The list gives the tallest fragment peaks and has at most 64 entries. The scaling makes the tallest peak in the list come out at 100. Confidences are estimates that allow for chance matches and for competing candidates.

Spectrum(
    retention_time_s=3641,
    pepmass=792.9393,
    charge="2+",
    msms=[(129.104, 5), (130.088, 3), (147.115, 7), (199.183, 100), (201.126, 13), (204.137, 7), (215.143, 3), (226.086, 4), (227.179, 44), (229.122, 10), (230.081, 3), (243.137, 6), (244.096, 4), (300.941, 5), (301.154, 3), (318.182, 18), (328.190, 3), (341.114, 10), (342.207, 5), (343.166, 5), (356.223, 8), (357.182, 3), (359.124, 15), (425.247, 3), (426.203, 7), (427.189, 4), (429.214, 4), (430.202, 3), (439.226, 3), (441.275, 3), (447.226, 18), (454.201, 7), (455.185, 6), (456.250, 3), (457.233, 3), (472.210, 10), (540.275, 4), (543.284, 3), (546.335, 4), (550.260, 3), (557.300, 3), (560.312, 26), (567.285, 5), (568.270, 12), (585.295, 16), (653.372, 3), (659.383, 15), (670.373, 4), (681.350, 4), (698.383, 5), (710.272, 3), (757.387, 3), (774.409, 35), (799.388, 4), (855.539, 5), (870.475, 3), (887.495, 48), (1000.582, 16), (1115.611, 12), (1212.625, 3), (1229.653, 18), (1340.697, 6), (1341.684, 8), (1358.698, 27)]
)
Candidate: LIENDIIDVLENGK, almost certain
Modifications: none
Monoisotopic mass: 1583.8407 Da
Explained intensity: 90%
Cleavages seen: 12 of 13
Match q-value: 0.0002
From protein: ATP-dependent 6-phosphofructokinase (pfkA, A0A2R8A0G9)
Location: 291-304
Organism: Carnobacterium divergens
Observed mass: 1583.864 Da
Fragment assignments:
a2: 199.18
y8: 887.50
b2: 227.18
y7: 774.41
y12: 1358.70
y5: 560.31
y3: 318.18
y11: 1229.65
y4: 447.23
b5: 585.30
y9: 1000.58
y6: 659.38
END internal: 359.12
DI-CO internal: 201.13
b5-NH3: 568.27
y10: 1115.61
IEND internal: 472.21
DI internal: 229.12
END-H2O internal: 341.11
y12-NH3: 1341.68
b3: 356.22
y1: 147.12
y2: 204.14
y12-H2O: 1340.70
IE internal: 243.14
b6: 698.38
y1-H2O: 129.10
NDI internal: 343.17
DII internal: 342.21
b5-H2O: 567.29
y4-H2O: 429.21
EN-H2O internal: 226.09
b6-NH3: 681.35
EN internal: 244.10
y11-NH3: 1212.63
y1-NH3: 130.09
IDV internal: 328.19
y5-NH3: 543.28
IE-CO internal: 215.14
IEN internal: 357.18
y3-NH3: 301.15
DIID internal: 457.23
IIDV internal: 441.28
y7-NH3: 757.39
ND internal: 230.08
NDII internal: 456.25
y8-NH3: 870.48
a5: 557.30
y4-NH3: 430.20

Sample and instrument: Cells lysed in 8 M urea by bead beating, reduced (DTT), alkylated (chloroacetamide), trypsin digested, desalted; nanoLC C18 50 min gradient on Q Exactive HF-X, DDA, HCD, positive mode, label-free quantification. Digestion enzyme: trypsin. Instrument used: Q Exactive HF-X. Fragmentation used: HCD.